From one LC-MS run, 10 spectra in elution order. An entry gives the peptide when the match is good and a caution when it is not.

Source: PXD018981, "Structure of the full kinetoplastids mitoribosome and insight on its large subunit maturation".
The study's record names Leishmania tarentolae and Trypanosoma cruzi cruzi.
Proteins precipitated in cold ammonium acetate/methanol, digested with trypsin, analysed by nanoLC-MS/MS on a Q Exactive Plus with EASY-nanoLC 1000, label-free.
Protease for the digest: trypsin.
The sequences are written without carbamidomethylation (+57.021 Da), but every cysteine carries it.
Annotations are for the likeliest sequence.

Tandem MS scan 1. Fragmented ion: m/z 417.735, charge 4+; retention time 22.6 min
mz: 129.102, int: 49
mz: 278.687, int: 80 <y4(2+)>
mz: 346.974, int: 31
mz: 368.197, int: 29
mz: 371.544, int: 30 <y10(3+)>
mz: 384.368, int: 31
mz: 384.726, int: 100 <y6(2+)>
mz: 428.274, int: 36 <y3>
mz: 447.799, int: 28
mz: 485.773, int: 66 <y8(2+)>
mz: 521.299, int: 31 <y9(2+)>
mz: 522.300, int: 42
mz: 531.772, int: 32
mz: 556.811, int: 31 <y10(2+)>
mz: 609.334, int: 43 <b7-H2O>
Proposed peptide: EAGKVAAATTPDKPRR (strong, 90%)

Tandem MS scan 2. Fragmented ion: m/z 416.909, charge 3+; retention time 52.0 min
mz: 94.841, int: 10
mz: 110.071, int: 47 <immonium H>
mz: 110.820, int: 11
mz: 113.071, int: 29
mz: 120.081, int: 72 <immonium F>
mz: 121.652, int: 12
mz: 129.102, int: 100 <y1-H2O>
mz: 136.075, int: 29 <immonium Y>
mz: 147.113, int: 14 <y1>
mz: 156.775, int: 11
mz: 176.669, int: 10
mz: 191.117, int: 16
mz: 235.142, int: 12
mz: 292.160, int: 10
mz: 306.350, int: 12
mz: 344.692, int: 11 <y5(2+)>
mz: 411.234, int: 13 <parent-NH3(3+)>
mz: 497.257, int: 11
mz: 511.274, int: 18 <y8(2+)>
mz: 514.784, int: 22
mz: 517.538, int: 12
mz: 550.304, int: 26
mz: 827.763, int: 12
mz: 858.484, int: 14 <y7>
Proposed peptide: KVYGLHFKEK (strong, 90%)
Protein's organism: Trypanosoma cruzi

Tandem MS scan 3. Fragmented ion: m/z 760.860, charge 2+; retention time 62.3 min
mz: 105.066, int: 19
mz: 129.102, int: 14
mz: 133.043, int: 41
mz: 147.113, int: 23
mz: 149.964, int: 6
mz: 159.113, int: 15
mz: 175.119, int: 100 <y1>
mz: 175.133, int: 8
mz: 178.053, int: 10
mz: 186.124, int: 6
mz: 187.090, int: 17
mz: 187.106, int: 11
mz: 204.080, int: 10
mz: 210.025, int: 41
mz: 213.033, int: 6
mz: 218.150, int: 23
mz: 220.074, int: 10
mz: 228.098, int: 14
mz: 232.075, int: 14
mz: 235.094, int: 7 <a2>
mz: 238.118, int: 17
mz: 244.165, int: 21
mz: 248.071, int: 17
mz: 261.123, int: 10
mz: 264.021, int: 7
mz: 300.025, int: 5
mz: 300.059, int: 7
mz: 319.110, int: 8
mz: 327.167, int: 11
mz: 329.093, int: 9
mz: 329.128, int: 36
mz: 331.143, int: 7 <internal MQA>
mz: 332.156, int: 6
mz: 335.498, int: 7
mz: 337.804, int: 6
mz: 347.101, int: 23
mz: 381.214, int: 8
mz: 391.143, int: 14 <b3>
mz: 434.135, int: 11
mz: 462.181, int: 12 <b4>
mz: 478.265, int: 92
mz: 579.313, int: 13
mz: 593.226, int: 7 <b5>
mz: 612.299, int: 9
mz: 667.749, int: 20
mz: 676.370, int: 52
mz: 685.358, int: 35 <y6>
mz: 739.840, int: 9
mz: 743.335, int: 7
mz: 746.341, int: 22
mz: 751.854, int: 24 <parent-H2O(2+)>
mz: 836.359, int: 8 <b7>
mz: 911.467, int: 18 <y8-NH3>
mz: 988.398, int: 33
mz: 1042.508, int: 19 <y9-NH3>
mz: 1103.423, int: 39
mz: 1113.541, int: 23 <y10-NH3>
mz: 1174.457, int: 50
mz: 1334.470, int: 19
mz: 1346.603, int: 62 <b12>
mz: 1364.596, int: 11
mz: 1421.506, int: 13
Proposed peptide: MMQAMSRPLNADR (strong, 90%)

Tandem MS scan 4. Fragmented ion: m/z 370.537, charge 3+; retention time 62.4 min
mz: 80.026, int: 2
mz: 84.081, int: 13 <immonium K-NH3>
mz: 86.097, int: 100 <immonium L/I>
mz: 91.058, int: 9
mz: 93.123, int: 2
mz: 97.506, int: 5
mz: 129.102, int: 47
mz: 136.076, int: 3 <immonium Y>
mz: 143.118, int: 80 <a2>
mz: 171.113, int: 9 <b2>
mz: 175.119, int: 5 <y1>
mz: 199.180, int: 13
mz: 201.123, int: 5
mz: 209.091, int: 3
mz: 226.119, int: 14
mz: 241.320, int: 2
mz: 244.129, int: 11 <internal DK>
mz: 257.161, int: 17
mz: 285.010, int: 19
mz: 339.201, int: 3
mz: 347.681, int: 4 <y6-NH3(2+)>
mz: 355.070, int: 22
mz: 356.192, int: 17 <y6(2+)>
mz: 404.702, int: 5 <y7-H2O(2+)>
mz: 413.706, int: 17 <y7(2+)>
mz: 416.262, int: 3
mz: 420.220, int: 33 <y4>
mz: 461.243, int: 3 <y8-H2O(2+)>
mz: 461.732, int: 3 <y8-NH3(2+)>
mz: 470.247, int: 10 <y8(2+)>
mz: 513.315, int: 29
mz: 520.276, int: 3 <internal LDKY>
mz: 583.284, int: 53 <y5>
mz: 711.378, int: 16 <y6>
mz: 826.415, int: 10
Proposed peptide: GLLDKYGTSR (very strong, 99%)

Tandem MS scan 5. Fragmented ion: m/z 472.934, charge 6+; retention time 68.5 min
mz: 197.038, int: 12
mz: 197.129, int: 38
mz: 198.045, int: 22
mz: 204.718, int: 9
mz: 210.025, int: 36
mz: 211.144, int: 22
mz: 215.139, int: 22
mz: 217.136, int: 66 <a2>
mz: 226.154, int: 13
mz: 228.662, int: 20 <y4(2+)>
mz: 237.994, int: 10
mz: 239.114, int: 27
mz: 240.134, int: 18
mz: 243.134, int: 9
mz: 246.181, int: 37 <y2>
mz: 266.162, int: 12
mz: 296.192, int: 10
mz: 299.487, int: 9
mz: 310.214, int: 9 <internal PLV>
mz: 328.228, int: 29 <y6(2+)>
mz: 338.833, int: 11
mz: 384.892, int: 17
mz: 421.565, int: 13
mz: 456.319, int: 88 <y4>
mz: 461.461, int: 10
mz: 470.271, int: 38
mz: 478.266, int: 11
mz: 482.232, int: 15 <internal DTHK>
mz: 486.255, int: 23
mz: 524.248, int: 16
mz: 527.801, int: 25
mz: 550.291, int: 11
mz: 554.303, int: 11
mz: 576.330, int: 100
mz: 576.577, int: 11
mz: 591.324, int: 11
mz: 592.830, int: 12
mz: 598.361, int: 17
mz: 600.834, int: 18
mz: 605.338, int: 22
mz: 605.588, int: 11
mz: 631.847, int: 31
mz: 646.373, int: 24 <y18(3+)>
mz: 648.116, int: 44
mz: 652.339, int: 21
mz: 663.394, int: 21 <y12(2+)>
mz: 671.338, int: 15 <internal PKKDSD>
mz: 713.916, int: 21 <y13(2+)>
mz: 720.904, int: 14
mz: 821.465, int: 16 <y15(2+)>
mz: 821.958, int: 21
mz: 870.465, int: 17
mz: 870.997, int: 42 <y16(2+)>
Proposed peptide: IMGLDTHKPVVSQTPKKDSDAKPLVK (strong, 90%)
Protein's organism: Trypanosoma cruzi

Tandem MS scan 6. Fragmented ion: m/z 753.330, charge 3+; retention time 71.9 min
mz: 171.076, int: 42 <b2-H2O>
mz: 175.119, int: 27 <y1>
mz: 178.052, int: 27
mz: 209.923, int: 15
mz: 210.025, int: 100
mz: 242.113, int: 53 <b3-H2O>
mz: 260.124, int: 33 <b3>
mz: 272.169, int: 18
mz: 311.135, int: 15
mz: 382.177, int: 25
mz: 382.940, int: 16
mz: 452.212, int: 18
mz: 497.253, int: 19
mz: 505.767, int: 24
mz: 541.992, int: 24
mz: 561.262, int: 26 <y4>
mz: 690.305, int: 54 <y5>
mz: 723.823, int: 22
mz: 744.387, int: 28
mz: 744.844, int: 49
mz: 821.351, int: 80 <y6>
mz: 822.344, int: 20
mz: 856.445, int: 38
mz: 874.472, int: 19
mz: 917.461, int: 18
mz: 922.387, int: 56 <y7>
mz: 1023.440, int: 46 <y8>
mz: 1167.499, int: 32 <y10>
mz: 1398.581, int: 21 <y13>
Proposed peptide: TSAIEADATSGSGSTTMEEEQR (strong, 90%)

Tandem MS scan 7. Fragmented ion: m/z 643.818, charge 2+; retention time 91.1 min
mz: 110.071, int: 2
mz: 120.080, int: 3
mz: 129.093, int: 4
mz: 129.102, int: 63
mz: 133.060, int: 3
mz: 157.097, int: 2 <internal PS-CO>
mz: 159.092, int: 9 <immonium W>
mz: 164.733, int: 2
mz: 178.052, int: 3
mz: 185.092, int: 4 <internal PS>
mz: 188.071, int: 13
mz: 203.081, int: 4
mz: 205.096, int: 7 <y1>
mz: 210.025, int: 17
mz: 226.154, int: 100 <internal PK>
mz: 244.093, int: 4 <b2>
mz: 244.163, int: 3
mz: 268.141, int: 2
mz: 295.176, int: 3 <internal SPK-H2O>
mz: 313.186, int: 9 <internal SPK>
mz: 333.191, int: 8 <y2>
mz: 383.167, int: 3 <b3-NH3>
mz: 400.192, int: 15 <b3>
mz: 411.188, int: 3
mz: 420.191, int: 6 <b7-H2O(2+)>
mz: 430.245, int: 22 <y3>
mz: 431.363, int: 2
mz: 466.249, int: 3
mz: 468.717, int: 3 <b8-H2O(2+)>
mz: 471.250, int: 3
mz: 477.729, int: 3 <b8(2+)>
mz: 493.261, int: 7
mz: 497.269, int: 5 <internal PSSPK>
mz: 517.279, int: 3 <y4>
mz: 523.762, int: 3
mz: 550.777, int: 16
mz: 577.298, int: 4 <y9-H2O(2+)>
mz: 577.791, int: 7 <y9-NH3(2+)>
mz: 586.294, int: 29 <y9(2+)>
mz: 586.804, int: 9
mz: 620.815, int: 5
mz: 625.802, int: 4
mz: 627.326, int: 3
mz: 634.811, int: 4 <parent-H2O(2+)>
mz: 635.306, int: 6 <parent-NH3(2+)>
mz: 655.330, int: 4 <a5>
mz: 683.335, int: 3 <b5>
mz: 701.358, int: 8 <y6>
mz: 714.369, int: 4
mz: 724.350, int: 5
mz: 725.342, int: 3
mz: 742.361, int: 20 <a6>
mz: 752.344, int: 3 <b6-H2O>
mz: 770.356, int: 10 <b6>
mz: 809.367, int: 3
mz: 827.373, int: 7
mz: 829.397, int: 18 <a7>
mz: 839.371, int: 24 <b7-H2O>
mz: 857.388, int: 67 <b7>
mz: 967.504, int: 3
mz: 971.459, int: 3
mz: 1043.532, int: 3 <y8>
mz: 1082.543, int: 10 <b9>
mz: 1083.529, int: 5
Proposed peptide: DQRWPSSPKW (very strong, 99%)

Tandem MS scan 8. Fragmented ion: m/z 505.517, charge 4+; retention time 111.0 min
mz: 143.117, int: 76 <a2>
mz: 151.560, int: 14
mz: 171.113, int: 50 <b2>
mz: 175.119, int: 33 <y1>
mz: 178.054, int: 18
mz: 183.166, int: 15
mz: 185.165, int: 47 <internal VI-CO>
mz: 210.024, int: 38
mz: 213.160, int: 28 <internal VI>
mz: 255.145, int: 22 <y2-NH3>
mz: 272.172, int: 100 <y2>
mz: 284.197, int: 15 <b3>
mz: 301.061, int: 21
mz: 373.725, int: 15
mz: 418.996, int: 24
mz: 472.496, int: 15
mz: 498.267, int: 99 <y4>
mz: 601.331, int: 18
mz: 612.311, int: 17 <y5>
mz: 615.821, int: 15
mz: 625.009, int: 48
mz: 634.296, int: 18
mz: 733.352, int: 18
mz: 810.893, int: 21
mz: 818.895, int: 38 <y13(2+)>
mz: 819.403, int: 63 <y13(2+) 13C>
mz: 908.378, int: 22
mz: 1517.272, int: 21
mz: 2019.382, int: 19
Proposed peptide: AVIVAYDRQPFFNPEPR (strong, 90%)

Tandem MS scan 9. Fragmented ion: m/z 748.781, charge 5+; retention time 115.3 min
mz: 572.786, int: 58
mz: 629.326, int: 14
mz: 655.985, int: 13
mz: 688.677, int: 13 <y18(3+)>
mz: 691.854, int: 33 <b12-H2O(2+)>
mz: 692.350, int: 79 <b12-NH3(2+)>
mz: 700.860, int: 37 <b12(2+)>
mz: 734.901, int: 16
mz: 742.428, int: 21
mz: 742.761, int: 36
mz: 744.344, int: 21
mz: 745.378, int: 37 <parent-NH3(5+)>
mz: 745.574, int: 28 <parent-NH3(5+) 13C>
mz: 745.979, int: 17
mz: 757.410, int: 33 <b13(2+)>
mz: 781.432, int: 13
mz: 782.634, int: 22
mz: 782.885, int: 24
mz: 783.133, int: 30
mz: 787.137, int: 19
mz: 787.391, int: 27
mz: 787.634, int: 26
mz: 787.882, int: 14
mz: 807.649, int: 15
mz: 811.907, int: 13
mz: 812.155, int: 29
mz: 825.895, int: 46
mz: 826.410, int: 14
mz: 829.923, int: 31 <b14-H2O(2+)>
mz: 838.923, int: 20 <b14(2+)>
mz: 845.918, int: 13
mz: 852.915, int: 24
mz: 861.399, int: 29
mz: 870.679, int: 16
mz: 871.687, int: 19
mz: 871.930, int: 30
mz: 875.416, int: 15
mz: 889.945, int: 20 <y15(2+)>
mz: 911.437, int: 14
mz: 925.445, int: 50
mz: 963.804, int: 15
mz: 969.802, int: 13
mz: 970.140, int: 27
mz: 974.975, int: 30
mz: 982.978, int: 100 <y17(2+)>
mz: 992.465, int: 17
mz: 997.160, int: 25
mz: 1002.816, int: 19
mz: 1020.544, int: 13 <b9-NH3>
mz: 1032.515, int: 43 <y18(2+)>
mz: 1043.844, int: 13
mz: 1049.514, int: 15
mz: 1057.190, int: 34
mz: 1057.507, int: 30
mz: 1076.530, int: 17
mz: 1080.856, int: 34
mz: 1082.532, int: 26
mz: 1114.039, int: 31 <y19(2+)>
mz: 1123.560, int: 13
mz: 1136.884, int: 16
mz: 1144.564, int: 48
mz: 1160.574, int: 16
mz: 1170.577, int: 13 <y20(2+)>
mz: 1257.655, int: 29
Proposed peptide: QKPTPRSELFTDIYVGEQYEHRTTQGTVYAKP (weak, 60%)

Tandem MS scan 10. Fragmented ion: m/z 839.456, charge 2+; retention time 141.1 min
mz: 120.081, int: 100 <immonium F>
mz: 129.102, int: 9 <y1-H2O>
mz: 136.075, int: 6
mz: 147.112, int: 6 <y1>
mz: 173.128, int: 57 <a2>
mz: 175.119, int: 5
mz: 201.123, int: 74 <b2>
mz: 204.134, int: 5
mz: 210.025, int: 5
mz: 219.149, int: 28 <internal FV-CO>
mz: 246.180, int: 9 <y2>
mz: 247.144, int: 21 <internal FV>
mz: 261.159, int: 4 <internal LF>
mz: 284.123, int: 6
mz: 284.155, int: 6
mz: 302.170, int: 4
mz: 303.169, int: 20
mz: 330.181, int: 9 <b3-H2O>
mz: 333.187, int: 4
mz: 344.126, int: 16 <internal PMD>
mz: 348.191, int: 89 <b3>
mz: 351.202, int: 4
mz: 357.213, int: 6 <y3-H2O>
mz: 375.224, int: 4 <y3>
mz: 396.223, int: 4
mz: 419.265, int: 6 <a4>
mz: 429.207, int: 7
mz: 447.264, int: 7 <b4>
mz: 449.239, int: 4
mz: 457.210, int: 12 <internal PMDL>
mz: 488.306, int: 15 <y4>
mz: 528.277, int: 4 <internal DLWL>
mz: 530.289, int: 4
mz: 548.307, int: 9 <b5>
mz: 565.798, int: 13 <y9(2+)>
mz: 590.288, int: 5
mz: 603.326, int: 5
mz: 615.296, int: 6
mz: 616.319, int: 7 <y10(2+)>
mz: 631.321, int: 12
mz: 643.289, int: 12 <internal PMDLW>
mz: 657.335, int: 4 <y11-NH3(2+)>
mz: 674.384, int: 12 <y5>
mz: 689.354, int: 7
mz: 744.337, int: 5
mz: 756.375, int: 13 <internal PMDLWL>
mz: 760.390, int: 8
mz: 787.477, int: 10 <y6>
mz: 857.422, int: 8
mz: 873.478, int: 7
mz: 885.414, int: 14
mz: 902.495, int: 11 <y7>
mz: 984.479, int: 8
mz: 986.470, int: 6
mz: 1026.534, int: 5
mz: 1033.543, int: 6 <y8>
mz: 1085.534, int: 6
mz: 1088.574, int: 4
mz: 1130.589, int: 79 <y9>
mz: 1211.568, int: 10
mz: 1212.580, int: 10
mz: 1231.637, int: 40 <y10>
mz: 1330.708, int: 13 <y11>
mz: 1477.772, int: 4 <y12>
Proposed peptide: SLFVTPMDLWLEVK (strong, 90%)
Protein's organism: Trypanosoma cruzi